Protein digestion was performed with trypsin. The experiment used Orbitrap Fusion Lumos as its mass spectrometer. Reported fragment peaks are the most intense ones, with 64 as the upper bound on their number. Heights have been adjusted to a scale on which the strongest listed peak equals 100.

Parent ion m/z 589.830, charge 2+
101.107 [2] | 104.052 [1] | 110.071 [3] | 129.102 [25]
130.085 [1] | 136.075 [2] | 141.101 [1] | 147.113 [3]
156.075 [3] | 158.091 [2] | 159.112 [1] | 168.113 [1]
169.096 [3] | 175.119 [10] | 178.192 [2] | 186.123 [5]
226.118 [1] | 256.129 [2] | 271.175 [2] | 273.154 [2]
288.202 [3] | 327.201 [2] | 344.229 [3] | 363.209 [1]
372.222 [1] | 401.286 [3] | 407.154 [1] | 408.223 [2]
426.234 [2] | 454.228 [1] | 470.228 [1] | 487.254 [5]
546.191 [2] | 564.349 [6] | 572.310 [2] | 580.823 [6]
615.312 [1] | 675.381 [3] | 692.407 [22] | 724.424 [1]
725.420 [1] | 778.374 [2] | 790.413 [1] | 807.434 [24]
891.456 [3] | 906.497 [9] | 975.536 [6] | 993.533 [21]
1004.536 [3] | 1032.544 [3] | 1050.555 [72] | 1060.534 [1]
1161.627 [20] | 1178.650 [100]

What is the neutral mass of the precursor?
1177.645 Da = 2 × (m/z − 1.00728).

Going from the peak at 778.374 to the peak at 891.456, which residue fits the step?
Gap: 113.082 | Match: leucine or isoleucine (L/I) | Residue mass: 113.084

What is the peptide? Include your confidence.
KGSVDQYLLR
Chance of being right: 99%

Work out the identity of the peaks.
175.12 y1, 288.20 y2, 401.29 y3, 564.35 y4, 692.41 y5, 807.43 y6, 906.50 y7, 993.53 y8, 1050.56 y9, 186.12 b2, 273.15 b3, 372.22 b4, 487.25 b5, 615.31 b6, 778.37 b7, 891.46 b8, 1004.54 b9, 158.09 y1-NH3, 271.18 y2-NH3, 675.38 y5-NH3, 790.41 y6-NH3, 975.54 y8-H2O, 1032.54 y9-H2O, 168.11 b2-H2O, 169.10 b2-NH3, 256.13 b3-NH3, 470.23 b5-NH3, 101.11 a1, 344.23 a4, 580.82 p-H2O++, 1178.65 p, 407.15 internal-DQY, 136.08 imm. Y